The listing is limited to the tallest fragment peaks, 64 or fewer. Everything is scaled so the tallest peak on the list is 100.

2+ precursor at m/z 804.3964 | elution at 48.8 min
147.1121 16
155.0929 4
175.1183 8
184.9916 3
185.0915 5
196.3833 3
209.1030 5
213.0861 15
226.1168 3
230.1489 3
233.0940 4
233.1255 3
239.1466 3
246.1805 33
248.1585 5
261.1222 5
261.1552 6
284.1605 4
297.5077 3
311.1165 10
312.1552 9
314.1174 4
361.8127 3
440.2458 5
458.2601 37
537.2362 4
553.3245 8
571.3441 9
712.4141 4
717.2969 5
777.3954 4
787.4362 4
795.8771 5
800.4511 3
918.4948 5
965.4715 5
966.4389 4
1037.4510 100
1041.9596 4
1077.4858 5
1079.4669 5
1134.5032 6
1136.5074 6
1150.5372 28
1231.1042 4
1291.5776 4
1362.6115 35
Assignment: VREESSFSDIPDVK [0.90]
Formula: C69H110N18O26; Precursor mass error: -3.5 ppm; Matched intensity: 66%; Neutral mass: 1606.778 Da; Residues the ladder does not order: V1-D9, P11-D12
Assigned peaks: 147.11 (y1+), 246.18 (y2+), 458.26 (y4+), 571.34 (y5+), 1037.45 (b9+), 1150.54 (b10+), 1362.61 (b12+), 440.25 (y4-H2O+), 239.15 (b2-NH3+), 795.88 (precursor-NH3++), 185.09 (internal PD-CO), 213.09 (internal PD), 312.16 (internal PDV)

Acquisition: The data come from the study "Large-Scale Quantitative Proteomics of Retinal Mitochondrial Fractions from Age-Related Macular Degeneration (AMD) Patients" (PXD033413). The sample comes from Homo sapiens. The proteins underwent trypsin digestion. MS/MS acquired on Orbitrap Fusion Lumos.